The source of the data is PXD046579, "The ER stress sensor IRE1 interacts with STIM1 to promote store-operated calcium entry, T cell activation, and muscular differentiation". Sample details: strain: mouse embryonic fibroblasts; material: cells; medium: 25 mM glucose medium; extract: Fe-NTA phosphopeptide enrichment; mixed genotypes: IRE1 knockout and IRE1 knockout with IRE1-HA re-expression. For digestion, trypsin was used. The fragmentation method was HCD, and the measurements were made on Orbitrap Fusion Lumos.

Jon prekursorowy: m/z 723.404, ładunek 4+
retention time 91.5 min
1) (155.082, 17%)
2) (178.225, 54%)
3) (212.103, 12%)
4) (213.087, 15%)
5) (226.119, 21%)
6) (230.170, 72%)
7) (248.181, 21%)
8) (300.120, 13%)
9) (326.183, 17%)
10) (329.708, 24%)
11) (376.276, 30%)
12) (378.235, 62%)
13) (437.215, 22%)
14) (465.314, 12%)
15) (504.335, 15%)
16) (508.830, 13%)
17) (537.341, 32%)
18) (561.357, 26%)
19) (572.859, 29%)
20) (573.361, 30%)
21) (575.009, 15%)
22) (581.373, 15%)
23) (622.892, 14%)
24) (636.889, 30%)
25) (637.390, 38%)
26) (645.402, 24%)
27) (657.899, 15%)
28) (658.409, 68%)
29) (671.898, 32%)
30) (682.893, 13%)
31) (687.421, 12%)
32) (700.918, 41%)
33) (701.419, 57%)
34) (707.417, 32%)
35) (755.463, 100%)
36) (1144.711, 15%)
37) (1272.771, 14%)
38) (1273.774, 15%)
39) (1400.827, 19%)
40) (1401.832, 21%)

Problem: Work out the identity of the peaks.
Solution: y1 (376.28), y2 (504.34), y3 (561.36), y4 (658.41), y4++ (329.71), y5 (755.46), y5++ (378.24), b5++ (465.31), b6++ (508.83), b7++ (537.34), b8 (1144.71), b8++ (572.86), b9 (1272.77), b9++ (636.89), b10 (1400.83), b10++ (700.92), internal PG (155.08), internal PGG (212.10), internal PD (213.09), internal QP (226.12), internal PDS (300.12), internal PGGPQ (437.22), tag ion (230.17), b8++ iso1 (573.36), b9++ iso1 (637.39), b10++ iso1 (701.42), b9 iso1 (1273.77), b10 iso1 (1401.83)

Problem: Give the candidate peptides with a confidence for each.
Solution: [TMT6plex]-K[TMT6plex]SLAASGAQQPDSPGGPQPPGQK[TMT6plex] 0.99

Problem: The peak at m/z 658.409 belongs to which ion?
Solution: Peak m/z 658.409 -> y4: the last 4 residues (PGQK), charge 1+.